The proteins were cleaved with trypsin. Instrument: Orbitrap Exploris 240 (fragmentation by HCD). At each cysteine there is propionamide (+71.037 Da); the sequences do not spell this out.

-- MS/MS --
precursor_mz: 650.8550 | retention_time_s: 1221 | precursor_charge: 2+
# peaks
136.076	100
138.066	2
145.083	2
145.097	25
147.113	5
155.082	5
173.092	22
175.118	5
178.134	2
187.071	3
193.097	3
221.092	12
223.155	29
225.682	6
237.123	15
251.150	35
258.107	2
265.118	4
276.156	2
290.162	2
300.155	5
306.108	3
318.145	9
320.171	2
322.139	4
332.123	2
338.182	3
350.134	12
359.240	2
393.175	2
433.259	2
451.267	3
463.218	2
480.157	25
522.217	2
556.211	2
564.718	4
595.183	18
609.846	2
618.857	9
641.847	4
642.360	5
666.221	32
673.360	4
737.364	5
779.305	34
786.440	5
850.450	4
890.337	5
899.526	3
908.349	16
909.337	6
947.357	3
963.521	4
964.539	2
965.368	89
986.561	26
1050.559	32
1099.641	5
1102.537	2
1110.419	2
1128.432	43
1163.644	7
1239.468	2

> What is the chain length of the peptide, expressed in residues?
Residues: 11.

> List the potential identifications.
HLSLLTIM[Oxidation]SNR
Reliability: near certain, 99%

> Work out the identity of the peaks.
y1 175.12 | a2 223.16 | b2 251.15 | b3-H2O 320.17 | b3 338.18 | b4-H2O 433.26 | b4 451.27 | precursor-CH4SO^2 618.86 | precursor-H2O^2 641.85 | y6-CH4SO 673.36 | y6 737.36 | y7 850.45 | y8-CH4SO 899.53 | y8 963.52 | y9-CH4SO 986.56 | y9 1050.56 | y10-CH4SO 1099.64 | y10 1163.64

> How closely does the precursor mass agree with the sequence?
The m/z should be 650.8557 in theory, so the error is -1.1 ppm.